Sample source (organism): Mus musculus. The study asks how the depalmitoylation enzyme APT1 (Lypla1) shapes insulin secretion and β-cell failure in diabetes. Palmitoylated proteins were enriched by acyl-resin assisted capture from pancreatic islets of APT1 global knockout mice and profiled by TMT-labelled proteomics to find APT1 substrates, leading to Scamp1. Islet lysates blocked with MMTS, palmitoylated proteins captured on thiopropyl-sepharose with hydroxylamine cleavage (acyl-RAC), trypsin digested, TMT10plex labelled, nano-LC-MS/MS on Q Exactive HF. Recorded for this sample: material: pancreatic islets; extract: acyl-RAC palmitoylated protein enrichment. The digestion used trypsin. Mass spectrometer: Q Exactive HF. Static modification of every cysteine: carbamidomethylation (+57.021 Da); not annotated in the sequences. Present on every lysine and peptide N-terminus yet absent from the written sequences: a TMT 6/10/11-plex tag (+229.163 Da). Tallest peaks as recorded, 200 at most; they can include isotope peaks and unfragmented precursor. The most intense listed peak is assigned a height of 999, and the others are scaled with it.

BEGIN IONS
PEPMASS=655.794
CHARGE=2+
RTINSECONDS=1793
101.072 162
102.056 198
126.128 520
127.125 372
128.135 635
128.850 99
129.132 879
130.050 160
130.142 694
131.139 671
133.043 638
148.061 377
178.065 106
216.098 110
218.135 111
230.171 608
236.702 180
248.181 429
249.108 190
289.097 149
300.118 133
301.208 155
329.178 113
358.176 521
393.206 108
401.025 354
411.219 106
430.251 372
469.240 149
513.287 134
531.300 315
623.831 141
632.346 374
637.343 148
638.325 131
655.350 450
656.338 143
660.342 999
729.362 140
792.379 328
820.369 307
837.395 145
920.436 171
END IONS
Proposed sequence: AETECQNTE - 99%
Modifications: only the fixed ones | Formula: C48[13C]4H84N13[15N]O23S | Explained intensity: 69% | Bonds covered: 7 of 8 | Source protein: Keratin, type I cytoskeletal 10 (KRT10, P13645) | Precursor neutral mass: 1309.573 Da | Termini: one end was not made by the enzyme
What each peak is: 101.07 = Q immonium; 102.06 = E immonium; 126.13 = reporter; 127.13 = reporter; 128.14 = reporter; 129.13 = reporter; 130.05 = y1-H2O; 130.14 = reporter; 131.14 = reporter; 133.04 = C(cam) immonium; 148.06 = y1; 230.17 = tag ion; 249.11 = y2; 301.21 = b1; 430.25 = b2; 513.29 = b3-H2O; 531.30 = b3; 632.35 = a4; 660.34 = b4; 792.38 = a5; 820.37 = b5